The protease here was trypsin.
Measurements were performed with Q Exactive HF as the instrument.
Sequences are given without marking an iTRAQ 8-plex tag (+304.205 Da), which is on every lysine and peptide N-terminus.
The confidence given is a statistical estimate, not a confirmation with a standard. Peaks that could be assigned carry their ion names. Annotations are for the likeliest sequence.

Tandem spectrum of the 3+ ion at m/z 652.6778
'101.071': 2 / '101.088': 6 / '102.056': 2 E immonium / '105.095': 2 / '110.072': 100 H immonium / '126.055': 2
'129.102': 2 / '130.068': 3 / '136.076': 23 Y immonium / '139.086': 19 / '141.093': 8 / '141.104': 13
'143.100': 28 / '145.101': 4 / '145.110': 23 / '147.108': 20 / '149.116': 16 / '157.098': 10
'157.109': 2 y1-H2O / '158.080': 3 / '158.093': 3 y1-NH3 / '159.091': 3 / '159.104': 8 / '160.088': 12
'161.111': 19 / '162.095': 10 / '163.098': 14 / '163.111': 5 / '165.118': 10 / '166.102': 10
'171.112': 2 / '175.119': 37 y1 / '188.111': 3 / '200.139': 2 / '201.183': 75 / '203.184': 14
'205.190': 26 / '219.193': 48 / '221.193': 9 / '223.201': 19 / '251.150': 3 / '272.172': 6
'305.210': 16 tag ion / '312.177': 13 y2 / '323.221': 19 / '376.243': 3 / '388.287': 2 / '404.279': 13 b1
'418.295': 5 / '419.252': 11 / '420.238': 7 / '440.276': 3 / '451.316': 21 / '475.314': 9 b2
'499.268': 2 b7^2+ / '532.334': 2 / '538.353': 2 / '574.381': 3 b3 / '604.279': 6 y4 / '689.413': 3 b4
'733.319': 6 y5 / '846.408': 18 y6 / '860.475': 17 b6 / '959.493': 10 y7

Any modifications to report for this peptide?
No, there is none to report.

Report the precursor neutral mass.
Neutral mass: 1955.012 Da; formula: (m/z − 1.00728) × 3.

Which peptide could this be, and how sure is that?
#1 VAVDGNHLLEYEHR - confident

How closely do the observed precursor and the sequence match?
Calculated m/z 652.6795 implies an error of -2.7 ppm.

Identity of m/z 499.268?
m/z 499.268 is labelled b7^2+, which refers to the first 7 residues (VAVDGNH), charge 2+.

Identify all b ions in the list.
b1, b2, b3, b4, b6 and b7.